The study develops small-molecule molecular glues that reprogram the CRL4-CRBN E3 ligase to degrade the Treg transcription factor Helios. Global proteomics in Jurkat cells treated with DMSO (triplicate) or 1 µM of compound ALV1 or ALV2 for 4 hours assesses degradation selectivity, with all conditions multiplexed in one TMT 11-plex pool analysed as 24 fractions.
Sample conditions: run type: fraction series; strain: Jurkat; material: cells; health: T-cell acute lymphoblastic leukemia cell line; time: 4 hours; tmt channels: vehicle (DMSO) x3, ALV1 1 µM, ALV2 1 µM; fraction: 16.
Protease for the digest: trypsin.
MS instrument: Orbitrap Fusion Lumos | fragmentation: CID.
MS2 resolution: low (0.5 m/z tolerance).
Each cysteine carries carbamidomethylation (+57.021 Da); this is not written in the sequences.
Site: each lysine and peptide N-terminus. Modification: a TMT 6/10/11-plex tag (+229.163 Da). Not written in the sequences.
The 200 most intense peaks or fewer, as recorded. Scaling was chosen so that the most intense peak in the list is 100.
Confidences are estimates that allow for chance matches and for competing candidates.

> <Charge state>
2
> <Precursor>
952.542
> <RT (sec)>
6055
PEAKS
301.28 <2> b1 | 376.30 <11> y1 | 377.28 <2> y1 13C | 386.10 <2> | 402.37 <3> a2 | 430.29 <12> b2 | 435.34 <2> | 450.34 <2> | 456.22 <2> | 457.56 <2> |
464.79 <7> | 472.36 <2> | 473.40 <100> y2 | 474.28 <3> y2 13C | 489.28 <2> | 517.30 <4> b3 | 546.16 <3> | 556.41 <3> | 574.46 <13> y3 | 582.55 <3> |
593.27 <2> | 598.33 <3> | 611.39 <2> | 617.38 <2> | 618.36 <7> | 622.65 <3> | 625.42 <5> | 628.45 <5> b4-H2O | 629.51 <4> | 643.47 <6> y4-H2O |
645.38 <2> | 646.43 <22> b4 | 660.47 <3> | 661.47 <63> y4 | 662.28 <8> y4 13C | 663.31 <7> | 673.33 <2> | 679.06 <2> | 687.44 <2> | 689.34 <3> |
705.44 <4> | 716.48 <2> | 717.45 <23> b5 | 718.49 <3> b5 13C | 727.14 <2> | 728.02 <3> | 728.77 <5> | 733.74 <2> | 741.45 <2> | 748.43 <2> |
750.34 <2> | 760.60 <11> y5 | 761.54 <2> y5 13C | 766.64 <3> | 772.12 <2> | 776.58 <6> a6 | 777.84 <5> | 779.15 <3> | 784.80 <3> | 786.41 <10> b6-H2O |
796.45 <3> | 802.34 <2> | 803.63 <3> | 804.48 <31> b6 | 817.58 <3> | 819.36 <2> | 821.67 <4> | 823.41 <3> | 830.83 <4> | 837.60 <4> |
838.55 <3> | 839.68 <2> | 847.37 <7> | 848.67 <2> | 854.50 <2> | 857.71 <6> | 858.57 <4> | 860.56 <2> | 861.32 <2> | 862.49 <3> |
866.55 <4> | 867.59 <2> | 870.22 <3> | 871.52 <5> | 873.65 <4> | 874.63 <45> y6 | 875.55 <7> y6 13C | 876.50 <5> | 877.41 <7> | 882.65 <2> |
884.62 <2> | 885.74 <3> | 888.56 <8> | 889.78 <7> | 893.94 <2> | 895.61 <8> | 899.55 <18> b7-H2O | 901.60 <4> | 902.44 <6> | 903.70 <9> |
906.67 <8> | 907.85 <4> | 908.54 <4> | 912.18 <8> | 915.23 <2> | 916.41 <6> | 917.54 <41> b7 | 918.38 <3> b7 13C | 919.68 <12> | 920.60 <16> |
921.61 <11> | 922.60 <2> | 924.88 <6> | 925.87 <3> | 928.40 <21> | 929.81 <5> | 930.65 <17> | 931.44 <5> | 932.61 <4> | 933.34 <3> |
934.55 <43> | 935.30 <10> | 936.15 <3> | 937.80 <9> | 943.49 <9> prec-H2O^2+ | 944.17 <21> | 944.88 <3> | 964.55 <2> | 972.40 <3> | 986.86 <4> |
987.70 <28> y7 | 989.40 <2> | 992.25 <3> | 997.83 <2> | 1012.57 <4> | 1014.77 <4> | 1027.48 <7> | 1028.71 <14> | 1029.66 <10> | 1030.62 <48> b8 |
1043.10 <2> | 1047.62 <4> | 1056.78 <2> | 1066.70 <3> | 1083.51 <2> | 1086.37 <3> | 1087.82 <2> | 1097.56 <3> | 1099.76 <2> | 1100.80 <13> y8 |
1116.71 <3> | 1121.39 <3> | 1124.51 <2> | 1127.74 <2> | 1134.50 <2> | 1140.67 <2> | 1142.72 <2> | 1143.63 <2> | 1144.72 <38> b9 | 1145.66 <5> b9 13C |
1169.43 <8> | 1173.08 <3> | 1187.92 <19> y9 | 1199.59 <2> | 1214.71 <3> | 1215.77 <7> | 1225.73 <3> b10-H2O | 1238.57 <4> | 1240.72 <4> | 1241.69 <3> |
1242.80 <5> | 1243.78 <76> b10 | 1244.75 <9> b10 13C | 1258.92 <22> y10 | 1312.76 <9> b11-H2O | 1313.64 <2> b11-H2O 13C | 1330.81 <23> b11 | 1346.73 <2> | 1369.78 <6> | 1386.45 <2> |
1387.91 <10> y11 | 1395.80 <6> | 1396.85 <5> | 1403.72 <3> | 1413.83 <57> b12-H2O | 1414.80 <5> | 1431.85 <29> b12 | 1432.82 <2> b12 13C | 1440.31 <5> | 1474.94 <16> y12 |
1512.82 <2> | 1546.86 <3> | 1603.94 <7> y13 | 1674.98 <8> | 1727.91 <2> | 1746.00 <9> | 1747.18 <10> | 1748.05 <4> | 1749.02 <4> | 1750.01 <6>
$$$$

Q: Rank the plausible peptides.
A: AESEASLLNVSTPK, confident

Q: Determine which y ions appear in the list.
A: y1, y2, y3, y4, y5, y6, y7, y8, y9, y10, y11, y12 and y13.

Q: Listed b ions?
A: b1, b2, b3, b4, b5, b6, b7, b8, b9, b10, b11 and b12.

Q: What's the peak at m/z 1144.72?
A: Peak at m/z 1144.72, assigned b9: the first 9 residues (AESEASLLN), charge 1+.